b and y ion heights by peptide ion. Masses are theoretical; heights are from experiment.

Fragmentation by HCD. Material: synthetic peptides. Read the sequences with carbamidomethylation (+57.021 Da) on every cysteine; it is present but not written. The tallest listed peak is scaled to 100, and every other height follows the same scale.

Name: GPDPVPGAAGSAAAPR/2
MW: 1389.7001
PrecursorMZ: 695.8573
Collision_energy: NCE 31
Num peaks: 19
155.081 4 b2
175.119 5 y1
270.108 16 b3
272.172 2 y2
367.161 14 b4
463.246 35 y11++
466.230 31 b5
561.307 5 y13++
572.315 1 y6
629.337 5 y7
691.341 1 b8
700.374 6 y8
771.411 3 y9
819.400 1 b10
828.432 5 y10
925.485 100 y11
1024.553 3 y12
1121.606 6 y13
1236.633 3 y14

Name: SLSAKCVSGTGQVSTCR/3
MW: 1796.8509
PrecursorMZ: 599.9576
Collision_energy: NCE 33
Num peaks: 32
175.119 7 y1
201.123 29 b2
262.118 1 y4++
288.155 6 b3
311.652 2 y5++
335.150 4 y2
417.213 1 b8++
436.197 15 y3
496.247 2 b10++
523.229 100 y4
588.788 2 b12++
622.298 59 y5
638.322 3 b13++
647.318 5 b6
681.838 2 b14++
720.340 4 y13++
732.362 3 b15++
746.387 8 b7
750.356 15 y6
755.859 2 y14++
799.375 15 y15++
807.378 22 y7
833.419 5 b8
890.440 7 b9
908.425 3 y8
965.447 9 y9
991.488 3 b10
1048.509 3 b11
1052.479 10 y10
1151.547 3 y11
1176.568 6 b12
1311.578 4 y12

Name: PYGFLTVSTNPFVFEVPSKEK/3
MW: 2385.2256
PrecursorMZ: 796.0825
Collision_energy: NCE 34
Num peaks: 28
147.113 9 y1
261.123 17 b2
276.155 4 y2
318.145 21 b3
404.250 6 y3
465.213 16 b4
482.261 3 y8++
491.282 6 y4
578.297 18 b5
588.335 100 y5
605.329 3 y10++
653.856 13 y11++
679.345 15 b6
687.404 27 y6
761.401 10 y13++
778.413 20 b7
816.446 19 y7
865.445 5 b8
963.515 60 y8
966.493 3 b9
1062.583 33 y9
1063.562 23 y19++
1080.536 18 b10
1209.651 7 y10
1306.704 20 y11
1324.657 3 b12
1420.747 3 y12
1608.827 3 y14

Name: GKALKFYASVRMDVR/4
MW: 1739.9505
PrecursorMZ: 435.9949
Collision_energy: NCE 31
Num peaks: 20
175.119 34 y1
186.124 12 b2
257.161 6 b3
274.187 100 y2
323.208 7 b6++
366.190 1 y9+++
370.245 8 b4
388.216 2 y6++
431.732 20 y7++
457.912 12 y11+++
467.250 35 y8++
489.931 3 b13+++
495.606 3 y12+++
498.340 4 b5
519.285 22 y13+++
533.308 2 b10++
548.782 43 y9++
622.316 48 y10++
645.408 7 b6
686.364 23 y11++

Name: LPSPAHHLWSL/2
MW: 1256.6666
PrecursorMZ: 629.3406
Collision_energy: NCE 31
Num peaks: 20
110.071 19 immonium H
132.102 34 y1
211.144 63 b2
219.134 44 y2
298.176 34 b3
370.696 46 b7++
405.213 32 y3
427.238 29 b8++
480.756 52 y8++
520.277 36 b9++
524.272 19 y9++
563.793 47 b10++
572.799 100 y10++
655.356 35 y5
740.384 78 b7
792.415 24 y6
853.468 57 b8
960.505 91 y8
1047.537 71 y9
1144.590 18 y10

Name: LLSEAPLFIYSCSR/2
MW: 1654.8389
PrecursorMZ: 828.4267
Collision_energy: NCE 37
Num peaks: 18
175.119 5 y1
227.175 17 b2
262.151 3 y2
314.207 5 b3
422.182 3 y3
443.250 2 b4
509.214 11 y4
571.787 1 y9++
611.340 1 b6
672.277 25 y5
785.361 24 y6
932.429 31 y7
1045.514 12 y8
1142.566 100 y9
1213.603 19 y10
1342.646 6 y11
1429.678 18 y12
1542.762 1 y13

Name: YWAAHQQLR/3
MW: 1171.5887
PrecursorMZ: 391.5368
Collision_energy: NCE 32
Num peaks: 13
175.119 25 y1
272.664 1 y4++
288.203 10 y2
341.193 100 y5++
350.150 5 b2
376.712 27 y6++
412.230 35 y7++
416.262 29 y3
505.270 8 y8++
544.320 90 y4
681.379 28 y5
752.416 25 y6
823.453 15 y7

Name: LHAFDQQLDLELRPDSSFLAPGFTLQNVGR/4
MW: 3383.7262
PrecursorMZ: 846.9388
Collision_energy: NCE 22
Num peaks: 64
175.119 1 y1
232.140 3 y2
251.150 1 b2
287.159 1 y5++
322.187 1 b3
331.209 1 y3
343.701 1 y6++
394.225 1 y7++
420.704 1 b7++
445.252 4 y4
467.759 1 y8++
469.256 1 b4
477.246 1 b8++
527.279 1 b13+++
534.759 1 b9++
544.796 100 y10++
573.310 7 y5
580.315 11 y11++
584.283 1 b5
591.301 1 b10++
636.857 1 y12++
655.822 1 b11++
655.994 1 b17+++
686.394 4 y6
705.016 1 b18+++
712.364 1 b12++
742.711 6 b19+++
766.390 6 b20+++
787.442 5 y7
790.415 4 b13++
798.741 1 b21+++
817.748 1 b22+++
838.941 1 b14++
840.400 1 b7
866.771 1 b23+++
896.455 1 b15++
900.454 1 b24+++
903.463 1 y17++
934.510 2 y8
938.148 1 b25+++
939.971 1 b16++
953.484 1 b8
981.513 1 y18++
983.487 5 b17++
991.532 3 y9
1018.849 1 b27+++
1045.535 1 y28+++
1051.872 1 b28+++
1057.021 21 b18++
1068.511 1 b9
1070.879 1 b29+++
1088.585 26 y10
1113.563 12 b19++
1149.082 43 b20++
1159.622 2 y11
1181.595 1 b10
1226.119 1 b22++
1272.706 1 y12
1299.653 1 b23++
1310.638 1 b11
1350.177 1 b24++
1406.719 1 b25++
1423.722 1 b12
1579.823 1 b13

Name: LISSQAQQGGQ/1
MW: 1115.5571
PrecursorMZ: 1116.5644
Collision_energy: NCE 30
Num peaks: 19
147.076 28 y1
204.098 19 y2
227.175 21 b2
261.119 28 y3
314.207 16 b3
389.178 100 y4
401.239 8 b4
517.237 62 y5
529.298 33 b5
588.274 60 y6
600.335 41 b6
716.332 21 y7
728.394 72 b7
803.364 7 y8
856.452 44 b8
890.396 22 y9
913.474 16 b9
970.495 18 b10
1003.480 13 y10

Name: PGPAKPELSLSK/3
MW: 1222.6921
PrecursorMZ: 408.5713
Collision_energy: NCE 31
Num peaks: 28
147.113 23 y1
155.081 52 b2
234.145 31 y2
252.134 8 b3
274.176 1 y5++
274.663 2 b6++
323.171 16 b4
339.184 3 b7++
347.229 8 y3
387.224 24 y7++
395.727 3 b8++
434.261 20 y4
439.243 6 b9++
451.266 24 b5
451.271 24 y8++
486.790 4 y9++
495.785 2 b10++
535.316 34 y10++
539.301 2 b11++
547.345 21 y5
563.827 74 y11++
676.388 14 y6
773.440 100 y7
790.446 2 b8
877.478 8 b9
901.535 10 y8
972.572 11 y9
990.562 1 b10

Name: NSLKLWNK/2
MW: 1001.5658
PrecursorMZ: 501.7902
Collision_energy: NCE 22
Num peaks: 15
147.113 47 y1
202.082 63 b2
261.156 38 y2
315.166 44 b3
401.253 24 y6++
443.261 6 b4
444.769 91 y7++
447.235 44 y3
556.345 24 b5
560.319 93 y4
688.414 100 y5
742.425 32 b6
801.498 89 y6
856.468 39 b7
888.530 15 y7